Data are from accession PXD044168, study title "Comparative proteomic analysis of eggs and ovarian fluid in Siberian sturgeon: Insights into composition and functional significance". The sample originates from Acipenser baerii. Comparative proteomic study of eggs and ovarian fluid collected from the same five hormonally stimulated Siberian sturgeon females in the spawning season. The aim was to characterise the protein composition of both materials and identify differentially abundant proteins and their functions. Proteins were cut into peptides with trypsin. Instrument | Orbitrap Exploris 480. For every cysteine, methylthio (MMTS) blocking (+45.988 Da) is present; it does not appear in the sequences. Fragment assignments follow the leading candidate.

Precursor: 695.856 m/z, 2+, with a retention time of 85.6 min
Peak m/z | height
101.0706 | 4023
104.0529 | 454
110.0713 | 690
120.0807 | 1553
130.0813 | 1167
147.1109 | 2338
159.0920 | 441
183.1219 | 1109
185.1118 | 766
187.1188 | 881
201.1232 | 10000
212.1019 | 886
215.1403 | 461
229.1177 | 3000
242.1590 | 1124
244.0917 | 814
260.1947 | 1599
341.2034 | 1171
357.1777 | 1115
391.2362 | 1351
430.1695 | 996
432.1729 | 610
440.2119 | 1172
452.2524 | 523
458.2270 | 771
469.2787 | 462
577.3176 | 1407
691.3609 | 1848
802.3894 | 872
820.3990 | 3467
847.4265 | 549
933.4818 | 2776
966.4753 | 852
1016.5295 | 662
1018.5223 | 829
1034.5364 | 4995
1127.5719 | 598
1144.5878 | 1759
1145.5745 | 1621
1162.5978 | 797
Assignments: y1 +K at 147.1109; y2 +L at 260.1947; y3 +M at 391.2362; y4 +W at 577.3176; y5 +N at 691.3609; y6 +E at 820.3990; y7 +L at 933.4818; y8 +T at 1034.5364; y9 +Q at 1162.5978; b2 +DL at 229.1177; b3 +Q at 357.1777; b4 +T at 458.2270; y6-H2O at 802.3894; y8-H2O at 1016.5295; y9-H2O at 1144.5878; y9-NH3 at 1145.5745; b4-H2O at 440.2119; a2 at 201.1232; int(TL) at 215.1403; int(EN) at 244.0917; int(ENW) at 430.1695; int(NWM) at 432.1729; imm Q at 101.0706; imm M at 104.0529; imm W at 159.0920
Suggested sequence: DLQTLENWMLK
Match probability: 0.99
PTMs: none
Molecular formula: C62H99N15O19S
Theoretical neutral mass: 1389.6962 Da
Matched intensity: 79%
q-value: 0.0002
Observed mass: 1389.697 Da
Stretches of unproven order: D1-L2